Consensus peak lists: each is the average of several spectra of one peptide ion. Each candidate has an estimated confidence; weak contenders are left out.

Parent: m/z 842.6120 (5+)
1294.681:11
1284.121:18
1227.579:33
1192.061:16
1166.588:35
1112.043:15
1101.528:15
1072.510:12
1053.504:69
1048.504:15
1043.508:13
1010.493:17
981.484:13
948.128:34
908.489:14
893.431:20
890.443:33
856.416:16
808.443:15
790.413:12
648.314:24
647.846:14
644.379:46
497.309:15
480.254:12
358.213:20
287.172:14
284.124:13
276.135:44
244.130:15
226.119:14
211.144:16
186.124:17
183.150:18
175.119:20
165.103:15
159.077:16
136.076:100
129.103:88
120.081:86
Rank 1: TGKPIFYTSADSVFQIAC[Carbamidomethyl]HEETFGLDKLYELC[Carbamidomethyl]EIAR, secure, 99%
Chemical formula: C189H286N46O59S2
Intensity explained: 77%
Bonds covered: 19 of 35
From protein: Phosphopentomutase (deoB, P0A6K6)
Taxon: Escherichia coli
Peak assignments: 175.12 y1 | 648.31 y5 | 890.44 y7 | 1053.50 y8 | 1166.59 y9 | 1294.68 y10 | 647.85 y10 2+ | 790.41 y13 2+ | 1043.51 y17 2+ | 1112.04 y18 2+ | 1192.06 y19 2+ | 1227.58 y20 2+ | 1284.12 y21 2+ | 856.42 y21 3+ | 948.13 y23 3+ | 1048.50 y26 3+ | 159.08 b2 | 287.17 b3 | 497.31 b5 | 644.38 b6 | 908.49 b8 | 183.15 PI-CO internal | 186.12 GK internal | 211.14 PI internal | 244.13 DK internal | 276.14 FQ internal | 358.21 PIF internal | 120.08 F immonium | 136.08 Y immonium

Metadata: This one is from Escherichia coli. Fragment ions were generated by HCD.